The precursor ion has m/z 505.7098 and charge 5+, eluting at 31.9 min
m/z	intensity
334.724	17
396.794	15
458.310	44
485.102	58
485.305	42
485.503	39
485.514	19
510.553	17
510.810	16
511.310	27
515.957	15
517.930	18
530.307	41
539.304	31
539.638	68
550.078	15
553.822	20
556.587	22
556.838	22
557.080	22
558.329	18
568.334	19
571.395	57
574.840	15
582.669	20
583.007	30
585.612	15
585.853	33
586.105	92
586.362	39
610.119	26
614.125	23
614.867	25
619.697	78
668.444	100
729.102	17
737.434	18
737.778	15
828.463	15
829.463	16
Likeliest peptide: AILLYRRTVDREELKPIRLLG
Confidence in the match: 60%
What each peak is: 334.724 [y6++], 458.310 [y4], 485.305 [b8-H2O++], 539.304 [b13+++], 571.395 [y5], 619.697 [b15+++], 668.444 [y6]

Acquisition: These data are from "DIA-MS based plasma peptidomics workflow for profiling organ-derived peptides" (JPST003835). The sample was obtained from Mus musculus. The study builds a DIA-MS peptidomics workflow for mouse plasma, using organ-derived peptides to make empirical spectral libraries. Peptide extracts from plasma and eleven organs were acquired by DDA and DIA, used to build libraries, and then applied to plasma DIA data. Conditions of this sample: material: liver; extract: endogenous peptide extract. These are peptides measured without any protease digest. Note that the instrument was timsTOF HT.